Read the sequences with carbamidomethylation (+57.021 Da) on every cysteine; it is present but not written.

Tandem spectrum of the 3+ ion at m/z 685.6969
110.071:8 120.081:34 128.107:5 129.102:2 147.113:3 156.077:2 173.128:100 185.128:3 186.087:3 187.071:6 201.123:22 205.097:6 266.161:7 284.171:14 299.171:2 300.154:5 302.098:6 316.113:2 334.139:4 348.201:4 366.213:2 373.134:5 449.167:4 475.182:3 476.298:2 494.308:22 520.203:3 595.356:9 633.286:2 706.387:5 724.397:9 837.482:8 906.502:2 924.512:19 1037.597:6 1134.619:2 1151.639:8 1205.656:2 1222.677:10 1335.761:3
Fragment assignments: 147.113 = y1+ | 284.171 = y2+ | 494.308 = y4+ | 595.356 = y5+ | 724.397 = y6+ | 837.482 = y7+ | 924.512 = y8+ | 1037.597 = y9+ | 1151.639 = y10+ | 1222.677 = y11+ | 1335.761 = y12+ | 201.123 = b2+ | 129.102 = y1-H2O+ | 266.161 = y2-H2O+ | 476.298 = y4-H2O+ | 706.387 = y6-H2O+ | 906.502 = y8-H2O+ | 1134.619 = y10-NH3+ | 1205.656 = y11-NH3+ | 173.128 = a2+ | 185.128 = AL internal | 186.087 = AN internal | 187.071 = GE internal | 205.097 = FG internal | 299.171 = LAN internal | 300.154 = DAL internal | 302.098 = GED internal | 316.113 = EDA internal | 334.139 = FGE internal | 348.201 = PLH internal | 373.134 = GEDA internal | 449.167 = FGED internal | 110.071 = imm H | 120.081 = imm F
Rank 1: SIFGEDALANLSIETPLHK, firm, 99%
Formula: C92H147N23O30 | Calculated mass: 2054.0684 Da | Mass error: +0.2 ppm | Bond coverage: 12 of 18 | Residues the ladder does not order: S1-I2, F3-A7, P16-L17

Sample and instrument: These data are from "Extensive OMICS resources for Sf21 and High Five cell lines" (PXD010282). The study covers Spodoptera frugiperda and Trichoplusia ni. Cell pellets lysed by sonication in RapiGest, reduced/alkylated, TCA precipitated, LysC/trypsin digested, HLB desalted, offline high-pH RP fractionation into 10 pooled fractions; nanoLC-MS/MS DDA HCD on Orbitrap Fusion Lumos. Digest: trypsin. The peak lists were processed by MaxQuant, which moves fragments of known charge to their 1+ m/z.